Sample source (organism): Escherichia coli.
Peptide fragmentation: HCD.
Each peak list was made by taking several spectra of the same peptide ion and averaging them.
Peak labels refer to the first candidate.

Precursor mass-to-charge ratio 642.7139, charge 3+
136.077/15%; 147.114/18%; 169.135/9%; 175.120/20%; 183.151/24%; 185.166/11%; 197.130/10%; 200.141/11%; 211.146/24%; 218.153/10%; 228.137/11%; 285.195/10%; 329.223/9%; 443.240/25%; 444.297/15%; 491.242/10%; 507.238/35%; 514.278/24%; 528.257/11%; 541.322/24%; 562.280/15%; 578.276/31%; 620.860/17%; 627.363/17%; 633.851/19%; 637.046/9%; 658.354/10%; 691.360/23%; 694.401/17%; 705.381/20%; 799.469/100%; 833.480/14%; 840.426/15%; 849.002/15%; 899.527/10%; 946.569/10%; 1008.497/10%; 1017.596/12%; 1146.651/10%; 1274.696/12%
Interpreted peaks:
799.469	y15²⁺
705.381	y7
147.114	y1
694.401	y13²⁺
849.002	y16²⁺
833.480	y8
1017.596	y10
1274.696	y12
200.141	y2-H2O
946.569	y9
899.527	y17²⁺
1146.651	y11
218.153	y2
637.046	precursor-NH3³⁺
329.223	b3
Hits:
1. KTVPLIQEALKESGLTAK 99%
Modifications: none | Calculated mass: 1925.1197 Da | Share of listed intensity explained: 39% | Bond coverage: 12 of 17 | Order not fixed by the main ion series: P4-L5, E12-T16